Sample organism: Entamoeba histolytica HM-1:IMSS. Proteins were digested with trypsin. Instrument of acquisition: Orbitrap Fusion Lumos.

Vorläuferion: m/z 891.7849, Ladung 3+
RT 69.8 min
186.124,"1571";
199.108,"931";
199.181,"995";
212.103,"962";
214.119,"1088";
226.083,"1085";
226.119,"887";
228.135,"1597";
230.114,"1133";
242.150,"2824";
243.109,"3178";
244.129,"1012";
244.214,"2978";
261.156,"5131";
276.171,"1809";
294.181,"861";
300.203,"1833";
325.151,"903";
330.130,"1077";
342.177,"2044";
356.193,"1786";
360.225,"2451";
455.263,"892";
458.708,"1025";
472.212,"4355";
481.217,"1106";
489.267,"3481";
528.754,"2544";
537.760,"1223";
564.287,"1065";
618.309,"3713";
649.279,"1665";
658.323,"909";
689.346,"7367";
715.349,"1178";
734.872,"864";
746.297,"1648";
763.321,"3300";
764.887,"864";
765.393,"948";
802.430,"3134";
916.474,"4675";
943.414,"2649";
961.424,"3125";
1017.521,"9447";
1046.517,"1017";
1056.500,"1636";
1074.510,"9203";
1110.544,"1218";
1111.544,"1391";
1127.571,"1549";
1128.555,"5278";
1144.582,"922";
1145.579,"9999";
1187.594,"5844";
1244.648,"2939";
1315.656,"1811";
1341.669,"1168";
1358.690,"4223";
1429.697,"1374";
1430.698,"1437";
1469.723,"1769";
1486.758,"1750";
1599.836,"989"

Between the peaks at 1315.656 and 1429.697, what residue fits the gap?
That is a gap of 114.041, so it matches asparagine (N) (residue mass 114.043).

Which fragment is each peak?
261.156: y2, 360.225: y3, 489.267: y4, 618.309: y5, 689.346: y6, 802.430: y7, 916.474: y8, 1017.521: y9, 1145.579: y10, 1244.648: y11, 1358.690: y12, 1486.758: y13, 1599.836: y14, 276.171: b2, 649.279: b5, 763.321: b6, 961.424: b8, 481.217: b8++, 1074.510: b9, 537.760: b9++, 1187.594: b10, 1315.656: b11, 658.323: b11++, 1429.697: b12, 715.349: b12++, 764.887: b13++, 244.129: y2-NH3, 1127.571: y10-H2O, 1128.555: y10-NH3, 564.287: y10-H2O++, 1341.669: y12-NH3, 1469.723: y13-NH3, 734.872: y13-H2O++, 746.297: b6-NH3, 943.414: b8-H2O, 472.212: b8-H2O++, 1056.500: b9-H2O, 528.754: b9-H2O++, 1046.517: a9, 186.124: internal NV-CO, 199.108: internal PT, 212.103: internal NP, 214.119: internal NV, 228.135: internal VQ, 230.114: internal QT, 242.150: internal IQ, 243.109: internal QN, 330.130: internal AEE, 342.177: internal QNV, 356.193: internal IQN, 455.263: internal IQNV, 765.393: b13++ isotope, 1430.698: b12 isotope

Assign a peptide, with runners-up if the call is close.
FKEEDNPTLIQNVQTNLAEEVNK (secure, 99%)

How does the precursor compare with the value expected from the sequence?
From the calculated m/z, 891.7837, an error of +1.3 ppm follows.

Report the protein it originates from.
Syntaxin, putative (EHI_164320, A0A8U0WPW9), residues 109 to 131 (not unique: other genes encoding it, 1).

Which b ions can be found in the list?
b2, b5, b6, b8, b9, b10, b11, b12 and b13.

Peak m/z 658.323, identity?
What appears at m/z 658.323 is b11++, namely the first 11 residues (FKEEDNPTLIQ), charge 2+.